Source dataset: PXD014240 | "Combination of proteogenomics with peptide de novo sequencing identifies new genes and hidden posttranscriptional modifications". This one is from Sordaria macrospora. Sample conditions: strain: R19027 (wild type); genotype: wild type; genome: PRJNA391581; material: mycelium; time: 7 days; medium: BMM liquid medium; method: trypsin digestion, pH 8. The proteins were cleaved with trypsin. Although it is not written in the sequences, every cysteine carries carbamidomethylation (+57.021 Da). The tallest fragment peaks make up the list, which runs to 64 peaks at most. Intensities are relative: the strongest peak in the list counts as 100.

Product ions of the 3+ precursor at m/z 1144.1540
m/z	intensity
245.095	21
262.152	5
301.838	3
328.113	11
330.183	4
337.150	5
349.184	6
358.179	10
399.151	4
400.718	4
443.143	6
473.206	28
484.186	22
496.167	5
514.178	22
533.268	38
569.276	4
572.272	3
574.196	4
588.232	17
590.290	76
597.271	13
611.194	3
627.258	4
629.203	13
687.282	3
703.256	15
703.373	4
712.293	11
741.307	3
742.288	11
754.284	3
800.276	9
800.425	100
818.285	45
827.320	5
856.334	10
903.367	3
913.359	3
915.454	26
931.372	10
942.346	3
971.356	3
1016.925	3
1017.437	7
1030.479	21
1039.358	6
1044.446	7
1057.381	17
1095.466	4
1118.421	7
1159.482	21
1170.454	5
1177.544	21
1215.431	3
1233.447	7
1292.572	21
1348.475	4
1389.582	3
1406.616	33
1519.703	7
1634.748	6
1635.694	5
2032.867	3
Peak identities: 245.095 internal-PM[Oxidation], 262.152 y2+, 328.113 internal-DPD, 337.150 b3+, 349.184 y3+, 358.179 internal-PM[Oxidation]L, 399.151 internal-PDDA, 400.718 y8++, 443.143 internal-DPDD, 473.206 internal-PM[Oxidation]LD, 484.186 b4+, 514.178 internal-PDDAD, 533.268 y5+, 569.276 a5+, 572.272 y6-H2O+, 588.232 internal-PM[Oxidation]LDD, 590.290 y6+, 597.271 b5+, 627.258 internal-PDDADL, 703.256 internal-PM[Oxidation]LDDD, 703.373 y7+, 712.293 b6+, 800.425 y8+, 827.320 b7+, 915.454 y9+, 942.346 b8+, 1016.925 y19++, 1030.479 y10+, 1039.358 b9-H2O+, 1057.381 b9+, 1170.454 b10+, 1177.544 y11+, 1292.572 y12+, 1389.582 y13-NH3+, 1406.616 y13+, 1519.703 y14+, 1634.748 y15+, 2032.867 y19+
Potential peptides: {"[Gln->pyro-Glu]-QQPM[Oxidation]LDDDDLIDPDDADLNDFDDPLGPSSSR": "very high, 99%"}
Chemical formula: C142H212N36O61S; Mass error: +2.5 ppm; Explained intensity: 76%; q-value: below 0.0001; Measured neutral mass: 3429.440 Da